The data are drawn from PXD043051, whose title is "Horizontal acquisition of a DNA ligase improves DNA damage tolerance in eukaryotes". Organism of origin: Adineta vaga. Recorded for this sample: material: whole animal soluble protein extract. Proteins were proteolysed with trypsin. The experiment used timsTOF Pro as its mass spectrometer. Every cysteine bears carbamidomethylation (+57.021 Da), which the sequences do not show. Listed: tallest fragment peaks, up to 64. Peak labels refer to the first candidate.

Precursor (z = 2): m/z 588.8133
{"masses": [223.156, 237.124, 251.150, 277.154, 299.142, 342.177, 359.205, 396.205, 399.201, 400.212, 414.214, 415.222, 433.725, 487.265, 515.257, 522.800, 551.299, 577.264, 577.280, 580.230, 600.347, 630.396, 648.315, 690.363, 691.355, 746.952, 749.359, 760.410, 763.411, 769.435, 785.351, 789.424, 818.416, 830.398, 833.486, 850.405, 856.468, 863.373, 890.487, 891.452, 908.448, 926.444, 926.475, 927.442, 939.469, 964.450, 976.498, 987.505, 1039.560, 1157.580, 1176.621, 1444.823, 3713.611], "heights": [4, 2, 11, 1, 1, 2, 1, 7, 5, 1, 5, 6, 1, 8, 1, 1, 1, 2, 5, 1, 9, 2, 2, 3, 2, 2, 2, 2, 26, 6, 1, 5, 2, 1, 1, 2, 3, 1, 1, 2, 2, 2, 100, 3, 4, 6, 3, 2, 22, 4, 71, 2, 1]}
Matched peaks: 359.21 is y3 +PSR, 487.27 is y5 +AG, 600.35 is y6 +L, 763.41 is y7 +Y, 926.48 is y8 +Y, 1039.56 is y9 +I, 251.15 is b2 +HI, 414.21 is b3 +Y, 577.28 is b4 +Y, 690.36 is b5 +L, 818.42 is b7 +AG, 342.18 is y3-NH3, 399.20 is y4-NH3, 396.21 is b3-H2O, 223.16 is a2, 1176.62 is prec, 277.15 is internal IY
Possible identities:
* HIYYLAGPSR (99%)
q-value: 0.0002 | Observed mass: 1175.612 Da